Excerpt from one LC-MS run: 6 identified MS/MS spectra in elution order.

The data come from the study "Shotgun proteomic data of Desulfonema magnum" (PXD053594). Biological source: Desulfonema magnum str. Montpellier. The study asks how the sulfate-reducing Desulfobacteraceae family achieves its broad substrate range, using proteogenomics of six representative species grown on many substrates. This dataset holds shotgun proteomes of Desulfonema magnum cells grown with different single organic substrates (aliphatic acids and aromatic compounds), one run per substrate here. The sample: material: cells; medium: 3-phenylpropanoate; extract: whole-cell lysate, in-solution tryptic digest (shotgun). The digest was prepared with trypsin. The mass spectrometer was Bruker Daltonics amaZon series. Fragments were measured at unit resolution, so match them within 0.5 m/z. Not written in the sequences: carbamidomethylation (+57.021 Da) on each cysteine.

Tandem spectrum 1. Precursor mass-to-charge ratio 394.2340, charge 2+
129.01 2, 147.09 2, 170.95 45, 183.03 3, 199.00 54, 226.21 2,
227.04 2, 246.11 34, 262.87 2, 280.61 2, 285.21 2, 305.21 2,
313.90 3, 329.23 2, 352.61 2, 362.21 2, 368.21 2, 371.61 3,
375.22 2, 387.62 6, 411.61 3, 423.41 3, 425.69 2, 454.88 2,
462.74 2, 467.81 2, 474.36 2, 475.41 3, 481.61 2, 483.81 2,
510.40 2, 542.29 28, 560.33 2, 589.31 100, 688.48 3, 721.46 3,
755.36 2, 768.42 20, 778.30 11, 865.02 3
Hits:
#1 VVDLDVK (90%)
Mods: none
Mass error: +6.0 ppm
Bond coverage: 5 of 6
From protein: enoyl-CoA hydratase (dnm_055620, A0A975BPW0)
Residues: 372-378
Observed mass: 786.453 Da
Annotation: [(147.09, "y1"), (170.95, "a2"), (199.00, "b2"), (246.11, "y2"), (474.36, "y4"), (542.29, "b5"), (589.31, "y5"), (688.48, "y6")]

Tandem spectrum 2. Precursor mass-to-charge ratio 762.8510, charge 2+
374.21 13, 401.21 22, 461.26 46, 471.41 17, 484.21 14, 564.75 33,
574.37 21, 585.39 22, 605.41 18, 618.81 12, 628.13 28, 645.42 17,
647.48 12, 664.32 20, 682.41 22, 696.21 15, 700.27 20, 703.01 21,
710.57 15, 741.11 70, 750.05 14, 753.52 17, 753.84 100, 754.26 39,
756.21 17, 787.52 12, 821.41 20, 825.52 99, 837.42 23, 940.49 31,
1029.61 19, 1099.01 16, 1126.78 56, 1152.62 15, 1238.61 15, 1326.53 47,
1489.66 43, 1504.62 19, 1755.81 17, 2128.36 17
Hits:
#1 TPAEWDGGHISQAR (99%)
Mods: none
Mass error: -15.9 ppm
Bond coverage: 8 of 13
From protein: Beta-lactamase and rhodanese-like domains-containing protein (dnm_067810, A0A975GRB0)
Residues: 380-393
Observed mass: 1523.687 Da
Annotation: [(374.21, "y3"), (461.26, "y4"), (574.37, "y5"), (585.39, "b5"), (628.13, "y11^2+"), (682.41, "b6-H2O"), (700.27, "b6"), (753.84, "precursor-H2O^2+"), (825.52, "y8"), (940.49, "y9"), (1126.78, "y10"), (1238.61, "y11-NH3"), (1326.53, "y12")]

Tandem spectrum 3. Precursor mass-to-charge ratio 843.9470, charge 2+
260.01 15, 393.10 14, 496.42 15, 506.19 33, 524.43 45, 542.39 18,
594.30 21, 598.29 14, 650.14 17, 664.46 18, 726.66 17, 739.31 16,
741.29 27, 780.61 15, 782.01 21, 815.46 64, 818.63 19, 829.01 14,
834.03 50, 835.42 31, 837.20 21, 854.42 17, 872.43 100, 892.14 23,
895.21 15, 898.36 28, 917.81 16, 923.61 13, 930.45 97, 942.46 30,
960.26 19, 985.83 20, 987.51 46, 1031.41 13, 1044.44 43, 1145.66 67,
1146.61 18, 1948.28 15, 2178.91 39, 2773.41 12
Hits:
#1 LTLTITGGDPDEDVLK (90%)
Mods: none
Mass error: +4.2 ppm
Bond coverage: 5 of 15
From protein: Cadherin domain-containing protein, DUF4347 (dnm_038860, A0A975BLU0)
Residues: 1324-1339
Observed mass: 1685.879 Da
Annotation: [(524.43, "b5-H2O"), (542.39, "b5"), (815.46, "y7"), (835.42, "precursor-H2O^2+"), (854.42, "b9-H2O"), (872.43, "b9"), (930.45, "y8"), (987.51, "y9"), (1044.44, "y10"), (1145.66, "y11"), (1146.61, "y11 isotope")]

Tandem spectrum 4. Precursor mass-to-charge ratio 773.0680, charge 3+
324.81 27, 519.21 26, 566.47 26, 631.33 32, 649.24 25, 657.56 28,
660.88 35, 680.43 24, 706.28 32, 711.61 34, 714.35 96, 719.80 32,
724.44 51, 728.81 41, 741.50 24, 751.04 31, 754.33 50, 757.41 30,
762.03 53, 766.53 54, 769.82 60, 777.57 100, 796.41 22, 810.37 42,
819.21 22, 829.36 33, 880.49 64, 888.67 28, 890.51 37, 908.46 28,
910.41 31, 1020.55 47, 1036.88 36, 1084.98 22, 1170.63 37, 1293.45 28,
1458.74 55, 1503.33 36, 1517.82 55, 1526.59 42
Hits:
#1 KQLPVEDPYEDLIPPVIHSK (90%)
Mods: none
Mass error: -23.4 ppm
Bond coverage: 7 of 19
From protein: Quinone interacting membrane bound oxidoreductase, subunit B (qmoB, A0A975BTP3)
Residues: 191-210
Observed mass: 2316.182 Da
Annotation: [(566.47, "b5"), (649.24, "b11-NH3^2+ or b11-H2O^2+"), (657.56, "b11^2+"), (680.43, "y6"), (706.28, "y12^2+"), (714.35, "b12^2+"), (754.33, "y13^2+"), (762.03, "b13-H2O^2+"), (777.57, "y7"), (810.37, "b7"), (819.21, "b14^2+"), (890.51, "y8"), (908.46, "b16-H2O^2+")]

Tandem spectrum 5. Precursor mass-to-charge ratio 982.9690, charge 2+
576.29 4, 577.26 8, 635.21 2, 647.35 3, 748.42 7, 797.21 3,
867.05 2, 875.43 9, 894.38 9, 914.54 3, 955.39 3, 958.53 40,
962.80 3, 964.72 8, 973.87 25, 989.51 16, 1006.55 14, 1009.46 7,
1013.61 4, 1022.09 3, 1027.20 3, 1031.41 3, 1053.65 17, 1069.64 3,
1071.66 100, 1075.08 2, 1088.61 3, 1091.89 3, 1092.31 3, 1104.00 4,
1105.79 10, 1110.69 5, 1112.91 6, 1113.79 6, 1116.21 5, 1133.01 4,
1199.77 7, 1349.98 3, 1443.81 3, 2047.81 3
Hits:
#1 MTGDFLTQLPWVNEEGK (90%)
Mods: none
Mass error: -5.9 ppm
Bond coverage: 5 of 16
From protein: Phasin domain-containing protein (dnm_047670, A0A975BPJ9)
Residues: 36-52
Observed mass: 1963.923 Da
Annotation: [(576.29, "y5"), (647.35, "b6-H2O"), (748.42, "b7-H2O"), (867.05, "y15^2+"), (894.38, "b8"), (958.53, "y8"), (973.87, "precursor-H2O^2+"), (989.51, "b9-H2O"), (1053.65, "y9-H2O"), (1071.66, "y9"), (1199.77, "y10")]

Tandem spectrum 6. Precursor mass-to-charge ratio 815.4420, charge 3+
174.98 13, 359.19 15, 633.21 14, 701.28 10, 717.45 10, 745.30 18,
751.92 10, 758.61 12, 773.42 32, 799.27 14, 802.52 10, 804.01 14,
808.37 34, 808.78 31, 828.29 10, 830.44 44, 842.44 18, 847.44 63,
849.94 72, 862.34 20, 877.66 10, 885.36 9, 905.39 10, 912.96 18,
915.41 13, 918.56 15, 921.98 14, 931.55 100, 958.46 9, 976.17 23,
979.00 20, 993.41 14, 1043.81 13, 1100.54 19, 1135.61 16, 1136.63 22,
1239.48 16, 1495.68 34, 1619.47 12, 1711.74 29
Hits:
#1 GILDDTMTPLELTITGGDIEIAR (90%)
Mods: none
Mass error: +21.5 ppm
Bond coverage: 11 of 22
From protein: Bacterial repeat domain-containing protein (dnm_093440, A0A975BXQ6)
Residues: 153-175
Observed mass: 2443.304 Da
Annotation: [(174.98, "y1"), (359.19, "y3"), (701.28, "b13^2+"), (773.42, "y7"), (808.37, "b15^2+"), (830.44, "y8"), (847.44, "b8"), (849.94, "y16^2+"), (915.41, "y17^2+"), (931.55, "y9"), (979.00, "b19^2+"), (1043.81, "b20^2+"), (1100.54, "b21^2+"), (1135.61, "b22^2+"), (1495.68, "b14-H2O")]